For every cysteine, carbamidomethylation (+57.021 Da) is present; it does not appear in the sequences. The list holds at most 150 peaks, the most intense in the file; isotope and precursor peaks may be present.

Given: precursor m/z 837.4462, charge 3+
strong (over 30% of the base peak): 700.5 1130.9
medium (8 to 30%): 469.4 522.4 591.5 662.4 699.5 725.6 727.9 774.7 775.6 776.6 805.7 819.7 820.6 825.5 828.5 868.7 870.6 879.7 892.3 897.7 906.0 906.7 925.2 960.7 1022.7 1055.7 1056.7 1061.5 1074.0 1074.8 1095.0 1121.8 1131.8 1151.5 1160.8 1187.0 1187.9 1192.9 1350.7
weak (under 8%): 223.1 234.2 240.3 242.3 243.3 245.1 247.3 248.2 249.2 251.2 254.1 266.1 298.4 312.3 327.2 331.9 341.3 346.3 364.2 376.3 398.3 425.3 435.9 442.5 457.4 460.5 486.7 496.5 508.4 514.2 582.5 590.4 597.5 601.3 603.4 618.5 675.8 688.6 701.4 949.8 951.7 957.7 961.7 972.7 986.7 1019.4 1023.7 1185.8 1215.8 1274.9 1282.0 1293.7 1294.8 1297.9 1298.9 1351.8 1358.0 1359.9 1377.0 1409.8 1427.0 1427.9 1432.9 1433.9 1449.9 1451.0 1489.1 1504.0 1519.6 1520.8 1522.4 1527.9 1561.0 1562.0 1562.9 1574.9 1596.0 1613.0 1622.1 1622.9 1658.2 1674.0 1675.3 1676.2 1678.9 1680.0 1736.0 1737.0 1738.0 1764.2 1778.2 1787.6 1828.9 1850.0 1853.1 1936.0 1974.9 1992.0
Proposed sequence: HILNLAIGGTAVGTGINAHPEFGDK(+8.01) [0.99]
Modified residues: a heavy SILAC label on K25 | Monoisotopic mass: 2509.3169 Da | Mass error: -0.0 ppm | Protein's organism: Staphylococcus aureus | Order not fixed by the main ion series: H1-I2, N4-L5, G8-T10, N17-H19, G23-K25
Fragment matches:
251.2 b_2
327.2 y_3
346.3 b_3-H2O
364.2 b_3
457.4 y_4-NH3
460.5 b_4-H2O
591.5 b_5
603.4 y_5
662.4 b_6
675.8 y_13++
688.6 b_15++
700.5 y_6
701.4 y_6 iso1
725.6 y_14++
775.6 b_7
776.6 b_7 iso1
828.5 b_18-H2O++
868.7 y_18++
906.0 b_19++
925.2 y_19++
951.7 y_20-H2O++
960.7 y_20++
972.7 b_10-H2O
1019.4 b_21++
1022.7 y_9
1023.7 y_9 iso1
1074.0 y_22++
1130.9 y_23++
1160.8 b_12
1192.9 y_11
1293.7 y_12
1294.8 y_12 iso1
1350.7 y_13
1351.8 y_13 iso1
1432.9 y_14-NH3
1433.9 y_14-NH3 iso1
1449.9 y_14
1451.0 y_14 iso1
1520.8 y_15

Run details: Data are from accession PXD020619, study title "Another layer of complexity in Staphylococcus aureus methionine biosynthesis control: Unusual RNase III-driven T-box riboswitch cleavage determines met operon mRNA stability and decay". Sampled organism(s): Staphylococcus aureus subsp. aureus str. Newman. Conditions of this sample: strain: Newman; material: cells; medium: chemically defined medium without methionine; treatment: methionine addition after methionine deprivation; dose: 10 mM methionine. Proteins were subjected to digestion with trypsin. Fragments were measured at unit resolution, so match them within 0.5 m/z.